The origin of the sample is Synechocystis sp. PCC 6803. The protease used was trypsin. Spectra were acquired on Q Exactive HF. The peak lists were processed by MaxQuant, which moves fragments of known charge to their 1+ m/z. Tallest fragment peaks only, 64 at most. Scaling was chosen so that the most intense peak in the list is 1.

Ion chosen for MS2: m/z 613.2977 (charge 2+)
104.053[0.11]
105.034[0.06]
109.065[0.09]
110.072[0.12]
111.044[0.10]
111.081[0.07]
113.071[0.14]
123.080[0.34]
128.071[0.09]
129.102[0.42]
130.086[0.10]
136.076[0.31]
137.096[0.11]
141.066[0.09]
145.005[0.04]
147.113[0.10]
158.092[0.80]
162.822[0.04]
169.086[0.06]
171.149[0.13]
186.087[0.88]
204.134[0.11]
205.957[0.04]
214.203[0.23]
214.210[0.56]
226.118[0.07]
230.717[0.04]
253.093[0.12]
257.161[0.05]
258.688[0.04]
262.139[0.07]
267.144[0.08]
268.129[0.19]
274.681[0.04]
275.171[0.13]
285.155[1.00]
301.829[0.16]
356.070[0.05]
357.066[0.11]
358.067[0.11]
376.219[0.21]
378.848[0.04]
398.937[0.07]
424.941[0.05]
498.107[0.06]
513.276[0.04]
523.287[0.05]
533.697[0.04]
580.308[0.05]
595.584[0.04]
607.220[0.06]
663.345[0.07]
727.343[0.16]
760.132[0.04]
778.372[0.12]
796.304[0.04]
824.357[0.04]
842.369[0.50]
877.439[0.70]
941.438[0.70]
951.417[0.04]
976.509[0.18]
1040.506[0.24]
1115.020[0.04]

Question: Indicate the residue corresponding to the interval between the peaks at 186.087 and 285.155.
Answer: Taking the difference yields 99.068, in agreement with valine (V), residue mass 99.068.

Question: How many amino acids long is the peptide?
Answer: Its length is 12 residues.

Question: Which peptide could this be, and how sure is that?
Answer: NAVVDM[+15.9949]GFTAGK
Confidence in the match: 99%
Other contenders: none in contention

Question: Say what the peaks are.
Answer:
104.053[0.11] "M immonium"
105.034[0.06] "unknown"
109.065[0.09] "unknown"
110.072[0.12] "unknown"
111.044[0.10] "unknown"
111.081[0.07] "unknown"
113.071[0.14] "unknown"
123.080[0.34] "unknown"
128.071[0.09] "unknown"
129.102[0.42] "y1-H2O"
130.086[0.10] "y1-NH3"
136.076[0.31] "unknown"
137.096[0.11] "unknown"
141.066[0.09] "unknown"
145.005[0.04] "unknown"
147.113[0.10] "y1"
158.092[0.80] "a2"
162.822[0.04] "unknown"
169.086[0.06] "unknown"
171.149[0.13] "unknown"
186.087[0.88] "b2"
204.134[0.11] "y2"
205.957[0.04] "unknown"
214.203[0.23] "unknown"
214.210[0.56] "unknown"
226.118[0.07] "unknown"
230.717[0.04] "unknown"
253.093[0.12] "unknown"
257.161[0.05] "a3"
258.688[0.04] "unknown"
262.139[0.07] "unknown"
267.144[0.08] "b3-H2O"
268.129[0.19] "b3-NH3"
274.681[0.04] "unknown"
275.171[0.13] "y3"
285.155[1.00] "b3"
301.829[0.16] "unknown"
356.070[0.05] "unknown"
357.066[0.11] "unknown"
358.067[0.11] "unknown"
376.219[0.21] "y4"
378.848[0.04] "unknown"
398.937[0.07] "unknown"
424.941[0.05] "unknown"
498.107[0.06] "unknown"
513.276[0.04] "unknown"
523.287[0.05] "y5"
533.697[0.04] "unknown"
580.308[0.05] "y6"
595.584[0.04] "unknown"
607.220[0.06] "unknown"
663.345[0.07] "y7-CH4SO"
727.343[0.16] "y7"
760.132[0.04] "unknown"
778.372[0.12] "y8-CH4SO"
796.304[0.04] "unknown"
824.357[0.04] "y8-H2O"
842.369[0.50] "y8"
877.439[0.70] "y9-CH4SO"
941.438[0.70] "y9"
951.417[0.04] "b9"
976.509[0.18] "y10-CH4SO"
1040.506[0.24] "y10"
1115.020[0.04] "unknown"

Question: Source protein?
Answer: Orange carotenoid-binding protein (slr1963, P74102), residues 156 to 167.

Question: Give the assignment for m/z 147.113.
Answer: Identity of m/z 147.113: y1 - the last residue (K), charge 1+.

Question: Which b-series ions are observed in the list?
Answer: b2, b3 and b9.

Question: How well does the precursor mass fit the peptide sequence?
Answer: The mass error is 0.0 ppm, as the calculated m/z is 613.2977.